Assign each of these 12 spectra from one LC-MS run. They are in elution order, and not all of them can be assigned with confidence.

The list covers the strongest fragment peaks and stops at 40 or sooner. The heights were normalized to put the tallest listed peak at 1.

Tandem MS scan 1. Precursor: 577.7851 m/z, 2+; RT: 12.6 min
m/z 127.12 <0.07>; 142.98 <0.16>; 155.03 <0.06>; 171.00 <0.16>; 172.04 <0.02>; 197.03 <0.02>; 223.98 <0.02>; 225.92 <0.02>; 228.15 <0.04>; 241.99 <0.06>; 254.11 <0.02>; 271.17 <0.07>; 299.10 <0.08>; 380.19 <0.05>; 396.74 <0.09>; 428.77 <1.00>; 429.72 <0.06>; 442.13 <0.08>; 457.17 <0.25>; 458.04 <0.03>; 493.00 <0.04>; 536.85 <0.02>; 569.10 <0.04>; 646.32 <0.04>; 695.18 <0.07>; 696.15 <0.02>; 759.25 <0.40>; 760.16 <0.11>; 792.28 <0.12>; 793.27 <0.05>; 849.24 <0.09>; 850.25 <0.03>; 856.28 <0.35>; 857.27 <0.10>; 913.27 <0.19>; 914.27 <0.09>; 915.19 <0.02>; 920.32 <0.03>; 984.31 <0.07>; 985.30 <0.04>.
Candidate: GLAGPP[Oxidation]GM[Oxidation]P[Oxidation]GPR
Confidence: toss-up, 60%
Next best: GLAGPP[Oxidation]GM[Oxidation]PGP[Oxidation]R (long shot, 10%); GLAGPP[Oxidation]GMP[Oxidation]GP[Oxidation]R (long shot, 5%)
These differ only in where the modification sits.
Ions assigned, taking the likeliest candidate:
mz,ion
428.77,y8 2+
759.25,y7
856.28,y8
457.17,y9 2+
913.27,y9
142.98,a2
171.00,b2
760.16,y7 isotope
857.27,y8 isotope
914.27,y9 isotope
299.10,b4
442.13,y4
271.17,a4
984.31,y10
695.18,b8-H2O
241.99,b3
380.19,y7 2+
985.30,y10 isotope
646.32,y6
254.11,y2-H2O
696.15,b8-H2O isotope
223.98,b3-H2O

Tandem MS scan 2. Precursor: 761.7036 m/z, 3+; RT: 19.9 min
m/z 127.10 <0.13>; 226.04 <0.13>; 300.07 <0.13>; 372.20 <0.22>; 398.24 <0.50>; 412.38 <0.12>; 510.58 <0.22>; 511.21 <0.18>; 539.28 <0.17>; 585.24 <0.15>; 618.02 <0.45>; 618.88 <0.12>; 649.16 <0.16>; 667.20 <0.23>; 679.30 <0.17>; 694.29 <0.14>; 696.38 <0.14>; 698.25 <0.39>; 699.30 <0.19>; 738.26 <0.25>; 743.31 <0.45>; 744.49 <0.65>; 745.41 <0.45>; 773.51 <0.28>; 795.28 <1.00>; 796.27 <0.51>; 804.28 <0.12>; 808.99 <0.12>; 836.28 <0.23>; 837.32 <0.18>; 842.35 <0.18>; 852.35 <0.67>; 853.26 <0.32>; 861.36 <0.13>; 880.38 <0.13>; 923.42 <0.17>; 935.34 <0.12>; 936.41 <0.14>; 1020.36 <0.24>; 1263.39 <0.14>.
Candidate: GEGGPP[Oxidation]GVAGPP[Oxidation]GGSGPAGPP[Oxidation]GPQGVK
Confidence: long shot, 20%
Next best: GEGGP[Oxidation]PGVAGPP[Oxidation]GGSGPAGPP[Oxidation]GPQGVK (long shot, 15%)
These differ only in where the modification sits.
Ions assigned, taking the likeliest candidate:
mz,ion
795.28,b10 or y8
852.35,y9
744.49,b19 2+ or y17 2+
698.25,y7
853.26,y9 isotope
773.51,y18 2+
738.26,b9
1020.36,y24 2+ or y11
667.20,b8
699.30,y7 isotope
511.21,b6 or y5-NH3
539.28,y12 2+
923.42,y10
649.16,b8-H2O
585.24,y6
1263.39,b16
696.38,y16 2+
226.04,b3-H2O
808.99,y19 2+

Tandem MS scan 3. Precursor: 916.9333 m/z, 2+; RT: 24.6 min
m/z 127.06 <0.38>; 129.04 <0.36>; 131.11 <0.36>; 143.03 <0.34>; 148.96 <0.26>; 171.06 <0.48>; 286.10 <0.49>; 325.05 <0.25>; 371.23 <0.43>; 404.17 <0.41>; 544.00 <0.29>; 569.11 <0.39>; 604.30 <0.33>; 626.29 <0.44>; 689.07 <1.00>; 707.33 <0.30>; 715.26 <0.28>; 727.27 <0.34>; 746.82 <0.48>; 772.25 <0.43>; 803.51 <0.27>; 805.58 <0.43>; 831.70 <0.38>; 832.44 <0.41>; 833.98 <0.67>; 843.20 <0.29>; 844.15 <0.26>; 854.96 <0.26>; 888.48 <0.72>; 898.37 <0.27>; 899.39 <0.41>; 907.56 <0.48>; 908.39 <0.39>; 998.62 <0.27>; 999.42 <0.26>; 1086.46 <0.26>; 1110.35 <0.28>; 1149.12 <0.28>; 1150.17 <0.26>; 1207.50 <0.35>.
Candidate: GP[Oxidation]P[Oxidation]GPMGPPGLAGPP[Oxidation]GESGR
Confidence: long shot, 20%
Next best: GPP[Oxidation]GPM[Oxidation]GPPGLAGPP[Oxidation]GESGR (long shot, 5%)
These differ only in where the modification sits.
Ions assigned, taking the likeliest candidate:
mz,ion
888.48,y19 2+
171.06,b2
907.56,precursor-H2O 2+
746.82,y16 2+
626.29,b7
772.25,y8
569.11,b6
831.70,y18 2+
1207.50,y13
143.03,a2
604.30,y13 2+
843.20,y9
1110.35,y12
715.26,y7

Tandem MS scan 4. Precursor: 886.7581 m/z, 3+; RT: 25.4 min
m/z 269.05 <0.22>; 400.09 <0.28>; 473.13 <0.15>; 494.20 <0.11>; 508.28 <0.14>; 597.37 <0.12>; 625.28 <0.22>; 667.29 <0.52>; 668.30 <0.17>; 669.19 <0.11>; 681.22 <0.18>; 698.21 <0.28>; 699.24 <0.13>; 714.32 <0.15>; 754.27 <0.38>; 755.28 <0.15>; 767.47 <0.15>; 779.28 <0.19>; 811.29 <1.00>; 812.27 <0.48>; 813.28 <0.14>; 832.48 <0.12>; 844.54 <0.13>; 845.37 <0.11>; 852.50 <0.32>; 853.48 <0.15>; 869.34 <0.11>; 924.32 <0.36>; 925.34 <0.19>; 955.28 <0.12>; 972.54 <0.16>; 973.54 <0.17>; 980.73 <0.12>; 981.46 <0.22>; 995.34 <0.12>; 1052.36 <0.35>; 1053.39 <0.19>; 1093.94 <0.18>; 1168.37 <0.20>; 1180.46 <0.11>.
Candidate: GFPGNPGAP[Oxidation]GSP[Oxidation]GPAGQQGAIGSP[Oxidation]GPAGPR
Confidence: long shot, 20%
Next best: GFPGNP[Oxidation]GAPGSP[Oxidation]GPAGQQGAIGSP[Oxidation]GPAGPR (long shot, 10%)
These differ only in where the modification sits.
Ions assigned, taking the likeliest candidate:
mz,ion
811.29,y9 or b9
667.29,y7
754.27,y8
1052.36,y12
852.50,y19 2+
400.09,y4
698.21,b8
981.46,y22 2+
1053.39,y12 isotope
681.22,b8-NH3
1093.94,y25 2+
668.30,y7 isotope
767.47,y17 2+
755.28,y8 isotope
473.13,b5
699.24,b8 isotope
995.34,y11
832.48,b19 2+
955.28,b11
1180.46,y13

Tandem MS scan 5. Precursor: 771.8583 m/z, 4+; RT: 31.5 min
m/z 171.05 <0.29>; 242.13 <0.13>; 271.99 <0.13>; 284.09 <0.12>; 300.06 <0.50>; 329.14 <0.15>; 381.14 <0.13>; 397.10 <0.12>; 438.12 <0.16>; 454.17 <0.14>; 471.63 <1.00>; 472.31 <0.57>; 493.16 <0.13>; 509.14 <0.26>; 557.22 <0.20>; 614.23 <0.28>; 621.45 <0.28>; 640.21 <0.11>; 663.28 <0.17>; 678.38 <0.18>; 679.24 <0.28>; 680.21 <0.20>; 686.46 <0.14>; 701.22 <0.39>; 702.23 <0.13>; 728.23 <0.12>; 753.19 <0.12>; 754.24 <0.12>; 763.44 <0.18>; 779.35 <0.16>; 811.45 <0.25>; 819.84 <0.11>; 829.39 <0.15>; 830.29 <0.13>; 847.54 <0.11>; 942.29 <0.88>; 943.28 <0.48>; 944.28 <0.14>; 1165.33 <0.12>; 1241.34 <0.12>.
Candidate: GLP[Oxidation]GPP[Oxidation]GAP[Oxidation]GPQGFQGPPGEP[Oxidation]GEP[Oxidation]GASGPMGPR
Confidence: long shot, 20%
Next best: GLP[Oxidation]GPP[Oxidation]GAPGPQGFQGPP[Oxidation]GEP[Oxidation]GEP[Oxidation]GASGPMGPR (long shot, 15%)
These differ only in where the modification sits.
Ions assigned, taking the likeliest candidate:
mz,ion
471.63,y10 2+
942.29,y10
943.28,y10 isotope
701.22,y7
171.05,b2
679.24,b8
621.45,y13 2+
614.23,y6
811.45,y17 2+
557.22,y5
438.12,b5
329.14,y3
829.39,y9 or b18 2+
702.23,y7 isotope
271.99,y2
284.09,b3

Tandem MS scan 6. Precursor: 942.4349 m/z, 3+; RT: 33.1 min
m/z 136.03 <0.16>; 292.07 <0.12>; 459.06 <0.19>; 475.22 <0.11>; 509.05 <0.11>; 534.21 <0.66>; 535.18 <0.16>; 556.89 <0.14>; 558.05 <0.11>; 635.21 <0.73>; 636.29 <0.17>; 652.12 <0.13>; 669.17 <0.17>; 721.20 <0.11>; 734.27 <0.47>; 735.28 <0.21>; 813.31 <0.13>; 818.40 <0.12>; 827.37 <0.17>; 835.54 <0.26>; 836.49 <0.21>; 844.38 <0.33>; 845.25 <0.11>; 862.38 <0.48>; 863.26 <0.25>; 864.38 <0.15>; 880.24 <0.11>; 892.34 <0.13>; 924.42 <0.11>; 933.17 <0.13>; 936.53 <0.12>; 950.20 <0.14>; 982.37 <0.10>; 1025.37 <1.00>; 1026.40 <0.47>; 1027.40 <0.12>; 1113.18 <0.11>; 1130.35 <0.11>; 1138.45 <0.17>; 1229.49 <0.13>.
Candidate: QATAHC[Carbamidomethyl]PNSYVNN[Deamidated]NDIYQVTPVYR
Confidence: long shot, 30%
Next best: QATAHC[Carbamidomethyl]PNSYVN[Deamidated]NNDIYQVTPVYR (long shot, 25%); QATAHC[Carbamidomethyl]PNSYVNNN[Deamidated]DIYQVTPVYR (long shot, 25%)
These differ only in where the modification sits.
Ions assigned, taking the likeliest candidate:
mz,ion
1025.37,y8
635.21,y5
534.21,y4
862.38,y7
1026.40,y8 isotope
734.27,y6
844.38,b15 2+
735.28,y6 isotope
669.17,b6
1138.45,y9
636.29,y5 isotope
136.03,imm. Y
535.18,y4 isotope
950.20,b9-NH3
1229.49,b11
892.34,b16-NH3 2+ or b16-H2O 2+
652.12,b6-NH3
936.53,precursor-H2O 3+
1130.35,b10
721.20,b13-NH3 2+ or b13-H2O 2+
880.24,b8
509.05,b5
982.37,b17 2+

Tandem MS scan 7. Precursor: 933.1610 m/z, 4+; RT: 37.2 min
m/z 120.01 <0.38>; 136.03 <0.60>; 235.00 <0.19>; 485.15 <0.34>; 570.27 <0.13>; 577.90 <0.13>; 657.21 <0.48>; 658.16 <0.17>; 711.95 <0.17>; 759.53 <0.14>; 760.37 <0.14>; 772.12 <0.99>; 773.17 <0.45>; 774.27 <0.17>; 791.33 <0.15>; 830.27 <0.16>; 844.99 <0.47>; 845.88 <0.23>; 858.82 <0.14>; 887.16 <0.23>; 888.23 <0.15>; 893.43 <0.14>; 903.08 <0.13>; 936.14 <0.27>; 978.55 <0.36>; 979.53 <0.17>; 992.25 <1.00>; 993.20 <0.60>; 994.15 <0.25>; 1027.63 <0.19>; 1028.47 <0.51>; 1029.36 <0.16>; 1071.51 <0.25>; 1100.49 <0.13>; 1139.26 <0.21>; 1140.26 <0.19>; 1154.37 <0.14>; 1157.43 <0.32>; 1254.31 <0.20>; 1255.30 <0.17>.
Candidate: GPQGHQGPAGP[Oxidation]PGP[Oxidation]P[Oxidation]GPPGPP[Oxidation]GVSGGGYDFGYDGDFYR
Confidence: long shot, 5%
Next best: GPQGHQGPAGP[Oxidation]PGP[Oxidation]PGPP[Oxidation]GPP[Oxidation]GVSGGGYDFGYDGDFYR (long shot, 5%); GPQGHQGPAGPP[Oxidation]GP[Oxidation]PGPPGP[Oxidation]P[Oxidation]GVSGGGYDFGYDGDFYR (long shot, 5%); GPQGHQGPAGP[Oxidation]PGPP[Oxidation]GPPGP[Oxidation]P[Oxidation]GVSGGGYDFGYDGDFYR (long shot, 5%)
These differ only in where the modification sits.
Ions assigned, taking the likeliest candidate:
mz,ion
992.25,y8
772.12,y6
136.03,imm. Y
993.20,y8 isotope
1028.47,b23 2+
657.21,y5
844.99,b19 2+
773.17,y6 isotope
120.01,imm. F
978.55,b22 2+
485.15,y3
1157.43,b27 2+
1071.51,b24 2+
887.16,b10
1139.26,y9
1254.31,y10
1140.26,y9 isotope
658.16,y5 isotope
1255.30,y10 isotope
830.27,b9
888.23,b10 isotope
893.43,b20 2+
1154.37,b13
570.27,y9 2+
1100.49,b25 2+
577.90,b13 2+

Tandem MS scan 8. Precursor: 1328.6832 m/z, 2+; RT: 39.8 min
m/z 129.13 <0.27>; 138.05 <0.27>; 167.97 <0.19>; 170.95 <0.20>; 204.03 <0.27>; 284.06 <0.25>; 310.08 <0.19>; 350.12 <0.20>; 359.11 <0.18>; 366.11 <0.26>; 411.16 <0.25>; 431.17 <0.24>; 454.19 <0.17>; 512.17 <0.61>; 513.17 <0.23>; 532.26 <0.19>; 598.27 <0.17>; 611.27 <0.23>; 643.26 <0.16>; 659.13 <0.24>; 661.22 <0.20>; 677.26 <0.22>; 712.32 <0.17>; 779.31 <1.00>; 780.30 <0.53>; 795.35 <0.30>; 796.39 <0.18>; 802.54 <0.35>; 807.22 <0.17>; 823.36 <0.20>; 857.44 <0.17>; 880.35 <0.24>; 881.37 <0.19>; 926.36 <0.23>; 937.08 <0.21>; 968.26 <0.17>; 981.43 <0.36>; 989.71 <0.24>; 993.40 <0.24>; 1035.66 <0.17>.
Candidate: TFTVTEKP[Oxidation]EVIDASELTPAVTTYK
Confidence: long shot, 25%
Ions assigned:
mz,ion
779.31,y7
512.17,y4
780.30,y7 isotope
795.35,y15-H2O 2+
411.16,y3
431.17,b4-H2O
993.40,y9
880.35,y8
989.71,y18 2+
513.17,y4 isotope
611.27,y5
661.22,b6-H2O
350.12,b3
532.26,b5-H2O
310.08,y2
807.22,b7

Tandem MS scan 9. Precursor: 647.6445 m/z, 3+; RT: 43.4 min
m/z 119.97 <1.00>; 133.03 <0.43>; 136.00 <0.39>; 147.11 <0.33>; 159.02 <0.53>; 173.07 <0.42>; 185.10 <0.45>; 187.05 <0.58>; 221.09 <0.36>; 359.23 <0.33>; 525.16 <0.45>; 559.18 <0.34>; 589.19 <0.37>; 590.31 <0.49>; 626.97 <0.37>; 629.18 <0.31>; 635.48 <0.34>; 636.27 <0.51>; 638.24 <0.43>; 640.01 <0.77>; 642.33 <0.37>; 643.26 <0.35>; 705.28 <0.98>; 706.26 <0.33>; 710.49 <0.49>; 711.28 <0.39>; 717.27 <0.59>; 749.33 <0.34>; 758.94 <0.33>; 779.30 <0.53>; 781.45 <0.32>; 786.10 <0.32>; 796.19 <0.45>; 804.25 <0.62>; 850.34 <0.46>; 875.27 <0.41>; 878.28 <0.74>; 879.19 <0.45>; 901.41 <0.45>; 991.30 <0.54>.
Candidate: unidentified

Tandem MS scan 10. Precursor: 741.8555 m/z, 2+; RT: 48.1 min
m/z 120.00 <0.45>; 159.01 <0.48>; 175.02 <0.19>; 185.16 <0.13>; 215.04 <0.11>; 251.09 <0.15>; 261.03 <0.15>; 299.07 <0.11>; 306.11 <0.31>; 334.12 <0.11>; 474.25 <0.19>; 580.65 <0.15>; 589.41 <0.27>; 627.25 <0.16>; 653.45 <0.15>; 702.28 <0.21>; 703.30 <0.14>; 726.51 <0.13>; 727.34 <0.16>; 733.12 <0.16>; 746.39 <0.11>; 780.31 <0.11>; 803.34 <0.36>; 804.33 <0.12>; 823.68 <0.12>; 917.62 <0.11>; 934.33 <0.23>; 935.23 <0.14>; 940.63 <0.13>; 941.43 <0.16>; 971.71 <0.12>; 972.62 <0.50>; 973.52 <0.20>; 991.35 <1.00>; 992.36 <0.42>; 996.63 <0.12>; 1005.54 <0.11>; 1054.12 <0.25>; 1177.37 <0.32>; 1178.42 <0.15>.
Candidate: SAFWGMTLDEGIR
Confidence: near certain, 99%
Explained intensity: 48%
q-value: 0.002
Order not shown by the fragments: S1-F3, L8-D9, E10-I12
Ions assigned:
mz,ion
991.35,y9
120.00,imm. F
992.36,y9 isotope
803.34,y7
1177.37,y10 or b11-H2O
306.11,b3
589.41,y10 2+
934.33,y8
702.28,y6
474.25,y4
175.02,y1
935.23,y8 isotope
804.33,y7 isotope

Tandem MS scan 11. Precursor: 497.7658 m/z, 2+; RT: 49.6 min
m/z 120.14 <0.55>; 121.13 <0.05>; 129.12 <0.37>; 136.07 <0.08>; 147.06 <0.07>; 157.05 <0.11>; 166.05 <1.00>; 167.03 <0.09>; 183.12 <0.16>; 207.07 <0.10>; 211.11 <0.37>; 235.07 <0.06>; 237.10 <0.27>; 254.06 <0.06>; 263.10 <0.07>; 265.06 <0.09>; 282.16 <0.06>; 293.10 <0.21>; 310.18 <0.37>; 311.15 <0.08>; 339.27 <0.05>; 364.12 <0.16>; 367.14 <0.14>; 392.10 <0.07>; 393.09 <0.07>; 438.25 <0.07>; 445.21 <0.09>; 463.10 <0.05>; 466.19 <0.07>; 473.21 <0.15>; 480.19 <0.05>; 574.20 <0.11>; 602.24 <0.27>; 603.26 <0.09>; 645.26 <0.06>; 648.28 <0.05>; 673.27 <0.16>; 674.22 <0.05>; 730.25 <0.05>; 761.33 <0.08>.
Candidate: GVPLVYEAF
Confidence: near certain, 99%
Explained intensity: 46%
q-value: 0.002
Order not shown by the fragments: G1-V2, Y6-E7
Ions assigned:
mz,ion
166.05,y1
120.14,imm. F
129.12,a2
237.10,y2
367.14,b4
157.05,b2
136.07,imm. Y
466.19,b5
438.25,a5
254.06,b3
339.27,a4

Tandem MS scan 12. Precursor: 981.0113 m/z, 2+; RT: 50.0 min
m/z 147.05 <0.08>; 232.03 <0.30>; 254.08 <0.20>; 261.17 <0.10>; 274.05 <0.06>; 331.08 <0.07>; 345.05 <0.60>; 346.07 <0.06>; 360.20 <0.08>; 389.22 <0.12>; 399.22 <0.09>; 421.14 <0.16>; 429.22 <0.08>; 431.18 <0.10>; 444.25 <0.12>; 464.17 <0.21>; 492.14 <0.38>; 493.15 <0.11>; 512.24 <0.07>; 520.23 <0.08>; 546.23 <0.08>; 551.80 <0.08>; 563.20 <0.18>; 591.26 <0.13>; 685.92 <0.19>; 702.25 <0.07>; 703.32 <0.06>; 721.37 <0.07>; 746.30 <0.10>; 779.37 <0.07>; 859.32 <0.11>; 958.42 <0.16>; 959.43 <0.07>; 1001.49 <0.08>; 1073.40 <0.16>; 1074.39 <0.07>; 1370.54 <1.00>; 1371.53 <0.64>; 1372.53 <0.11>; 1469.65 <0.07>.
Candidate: AC[Carbamidomethyl]LFVPSIDVLNQN[Deamidated]TLR
Confidence: likely, 70%
Next best: AC[Carbamidomethyl]LFVPSIDVLN[Deamidated]QNTLR (long shot, 20%); AC[Carbamidomethyl]LFVPSIDVLNQ[Deamidated]NTLR (long shot, 10%)
These differ only in where the modification sits.
Ions assigned, taking the likeliest candidate:
mz,ion
1370.54,y12
1371.53,y12 isotope
345.05,b3
492.14,b4
232.03,b2
464.17,a4
685.92,y12 2+
563.20,a5
958.42,y8
1073.40,y9
591.26,b5
389.22,y3
859.32,y7
493.15,b4 isotope
746.30,y6
1074.39,y9 isotope
959.43,y8 isotope
1469.65,y13

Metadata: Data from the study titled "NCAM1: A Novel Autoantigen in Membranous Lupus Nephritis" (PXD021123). The sample comes from Homo sapiens. The sample: material: frozen kidney biopsy tissue; extract: IgG co-immunoprecipitation (protein G beads). The sample was digested using trypsin. Instrument and fragmentation method: Orbitrap Fusion Lumos, HCD. Fragment tolerance: 0.5 m/z.